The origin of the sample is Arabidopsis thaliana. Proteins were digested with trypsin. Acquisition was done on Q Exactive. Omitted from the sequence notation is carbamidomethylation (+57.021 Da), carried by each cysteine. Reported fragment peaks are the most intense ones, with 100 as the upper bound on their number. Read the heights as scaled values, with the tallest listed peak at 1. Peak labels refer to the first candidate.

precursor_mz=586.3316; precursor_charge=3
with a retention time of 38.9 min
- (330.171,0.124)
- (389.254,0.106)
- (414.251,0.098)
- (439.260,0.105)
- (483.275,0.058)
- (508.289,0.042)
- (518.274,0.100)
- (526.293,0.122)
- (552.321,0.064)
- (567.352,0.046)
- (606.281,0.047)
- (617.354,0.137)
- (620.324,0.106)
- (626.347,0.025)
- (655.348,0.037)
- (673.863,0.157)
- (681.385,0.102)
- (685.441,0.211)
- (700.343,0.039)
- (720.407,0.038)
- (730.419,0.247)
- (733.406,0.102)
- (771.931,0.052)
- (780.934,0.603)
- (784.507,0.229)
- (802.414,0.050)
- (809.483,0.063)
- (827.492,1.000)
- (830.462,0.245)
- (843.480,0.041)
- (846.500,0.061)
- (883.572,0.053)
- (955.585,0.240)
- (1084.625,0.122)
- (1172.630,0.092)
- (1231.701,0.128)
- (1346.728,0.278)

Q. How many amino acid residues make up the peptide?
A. 15 residues in total.

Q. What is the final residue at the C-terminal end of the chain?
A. Lysine, written K.

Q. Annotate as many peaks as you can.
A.
518.27  y4
617.35  y5
827.49  y7
414.25  y7++
955.59  y8
1084.63  y9
1231.70  y10
1346.73  y11
673.86  y11++
730.42  y12++
780.93  y13++
830.46  y14++
526.29  b5
802.41  b7
809.48  y7-H2O
771.93  y13-H2O++
508.29  b5-H2O
655.35  b6-H2O
439.26  PLVE internal
681.39  PLVELE internal

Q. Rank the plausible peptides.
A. PVTLDFEKPLVELEK (99%)